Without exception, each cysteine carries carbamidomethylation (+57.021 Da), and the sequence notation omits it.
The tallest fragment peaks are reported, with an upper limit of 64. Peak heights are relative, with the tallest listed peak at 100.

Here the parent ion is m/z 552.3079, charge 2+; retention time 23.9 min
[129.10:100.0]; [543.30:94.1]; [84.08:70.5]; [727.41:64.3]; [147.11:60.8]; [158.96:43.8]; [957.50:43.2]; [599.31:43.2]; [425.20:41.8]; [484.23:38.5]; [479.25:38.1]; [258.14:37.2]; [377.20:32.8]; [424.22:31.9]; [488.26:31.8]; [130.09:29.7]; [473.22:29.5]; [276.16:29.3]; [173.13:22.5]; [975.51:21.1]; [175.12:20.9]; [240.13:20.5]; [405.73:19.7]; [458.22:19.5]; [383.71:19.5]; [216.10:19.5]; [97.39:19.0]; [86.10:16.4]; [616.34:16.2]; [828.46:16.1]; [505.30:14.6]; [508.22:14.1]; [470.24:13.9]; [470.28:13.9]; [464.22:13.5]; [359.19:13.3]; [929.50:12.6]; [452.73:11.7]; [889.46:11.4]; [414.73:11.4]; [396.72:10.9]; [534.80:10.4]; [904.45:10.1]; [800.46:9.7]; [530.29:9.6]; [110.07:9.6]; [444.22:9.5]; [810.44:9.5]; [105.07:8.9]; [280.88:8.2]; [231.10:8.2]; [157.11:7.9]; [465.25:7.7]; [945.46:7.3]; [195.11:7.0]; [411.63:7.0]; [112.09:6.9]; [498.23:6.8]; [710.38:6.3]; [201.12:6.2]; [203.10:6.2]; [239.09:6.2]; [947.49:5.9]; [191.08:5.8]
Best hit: REALEKTEK (prob. 99%)
Formula: C46H82N14O17 | Calculated monoisotopic mass: 1102.5982 Da | Precursor error: +2.7 ppm | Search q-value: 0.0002 | Taxon: Homo sapiens | Residues the ladder does not order: R1-E5
Explained peaks:
mz,ion
147.11,y1
276.16,y2
377.20,y3
505.30,y4
599.31,b5
727.41,b6
828.46,b7
414.73,b7++
957.50,b8
479.25,b8++
129.10,y1-H2O
130.09,y1-NH3
258.14,y2-H2O
359.19,y3-H2O
800.46,y7-H2O
929.50,y8-H2O
465.25,y8-H2O++
710.38,b6-NH3
810.44,b7-H2O
405.73,b7-H2O++
470.24,b8-H2O++
543.30,prec-H2O++
203.10,internal TE-CO
231.10,internal TE
84.08,imm K-NH3
86.10,imm L/I
112.09,imm R-NH3

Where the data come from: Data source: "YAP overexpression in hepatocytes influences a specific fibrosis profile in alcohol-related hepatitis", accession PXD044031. The sample was prepared from Homo sapiens. Experimental condition: material: liver tissue; extract: insoluble fraction (RIPA pellet re-extraction). Enzymatic digestion was performed using trypsin. Spectra were recorded on Q Exactive Plus using HCD fragmentation.